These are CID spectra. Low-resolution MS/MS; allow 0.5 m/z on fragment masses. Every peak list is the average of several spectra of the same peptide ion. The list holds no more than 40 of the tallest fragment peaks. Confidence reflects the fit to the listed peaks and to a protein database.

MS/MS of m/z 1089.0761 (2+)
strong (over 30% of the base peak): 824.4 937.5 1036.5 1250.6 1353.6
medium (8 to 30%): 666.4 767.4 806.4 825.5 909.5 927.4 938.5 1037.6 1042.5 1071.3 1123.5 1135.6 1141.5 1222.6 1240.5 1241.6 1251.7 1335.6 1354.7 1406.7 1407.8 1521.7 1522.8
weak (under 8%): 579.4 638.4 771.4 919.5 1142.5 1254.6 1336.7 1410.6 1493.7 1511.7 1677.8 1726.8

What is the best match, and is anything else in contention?
VAVETGVDGVDVVIGTSQYLR [confident]

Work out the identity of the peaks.
y7 824.4; y8 937.5; y9 1036.5; y11 1250.6; b14 1353.6; b13 1240.5; y14 1521.7; y5 or y12-H2O²⁺ 666.4; y13 1406.7; y7 isotope 825.5; b12 1141.5; y6 767.4; y8 isotope 938.5; b14 isotope 1354.7; y11 isotope 1251.7; b10 927.4; y9 isotope 1037.6; b12-H2O 1123.5; b14-H2O 1335.6; y7-H2O 806.4; b13-H2O 1222.6; y10 1135.6; y14 isotope 1522.8; b11 1042.5; b10-H2O 909.5; b13 isotope 1241.6; y13 isotope 1407.8; b16 1511.7; b15 1410.6; b16-H2O 1493.7; y16 1677.8; y8-H2O 919.5; b8 771.4; b12 isotope 1142.5; y4 579.4; b7-H2O 638.4; b18 1726.8; b14-H2O isotope 1336.7